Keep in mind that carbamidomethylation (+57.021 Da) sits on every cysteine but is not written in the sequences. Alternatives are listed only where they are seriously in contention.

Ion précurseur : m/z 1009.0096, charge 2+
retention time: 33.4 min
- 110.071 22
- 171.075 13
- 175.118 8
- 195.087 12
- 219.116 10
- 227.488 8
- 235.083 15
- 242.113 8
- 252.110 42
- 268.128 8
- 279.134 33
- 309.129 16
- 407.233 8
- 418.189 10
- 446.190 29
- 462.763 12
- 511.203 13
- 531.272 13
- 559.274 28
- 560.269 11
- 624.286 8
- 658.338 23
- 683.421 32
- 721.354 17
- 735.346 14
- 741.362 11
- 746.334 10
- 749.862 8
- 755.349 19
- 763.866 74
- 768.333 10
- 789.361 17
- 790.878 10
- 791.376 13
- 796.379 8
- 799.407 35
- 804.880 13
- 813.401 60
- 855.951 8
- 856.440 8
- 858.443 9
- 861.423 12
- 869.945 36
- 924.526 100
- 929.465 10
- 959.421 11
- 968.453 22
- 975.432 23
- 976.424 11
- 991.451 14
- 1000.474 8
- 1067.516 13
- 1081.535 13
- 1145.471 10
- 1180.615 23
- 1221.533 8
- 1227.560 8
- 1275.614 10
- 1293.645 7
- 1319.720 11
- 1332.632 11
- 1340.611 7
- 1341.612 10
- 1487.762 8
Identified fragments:
y_2 +PY	279.134
b_2 +NH	252.110
b_3 +G	309.129
b_4 +H	446.190
b_5 +I	559.274
b_6 +V	658.338
b_8 +TV	858.443
b_12	1275.614
b_13 +G	1332.632
b_14++ +H	735.346
b_15++ +G	763.866
b_16++ +V	813.401
b_17++ +I	869.945
b_2-NH3	235.083
b_15-NH3++	755.349
b_16-NH3++	804.880
b_17-NH3++	861.423
precursor-NH3++	1000.474
int. HG	195.087
imm(H)	110.071
Top hit: NHGHIVTVASVCGHGVIPY
ID confidence: firm
Error: +2.3 ppm | Bond coverage: 12 of 18 | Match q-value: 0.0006 | Taxon: Bos taurus | Observed mass: 2016.005 Da | Residues the ladder does not order: N1-H2, T7-V8, A9-C12, P18-Y19

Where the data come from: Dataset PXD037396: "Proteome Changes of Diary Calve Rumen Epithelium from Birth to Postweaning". Sample organism: Bos taurus. Sample conditions: strain: Holstein; material: rumen epithelium. Proteins were subjected to digestion with trypsin. Data were collected with HCD fragmentation on Q Exactive HF.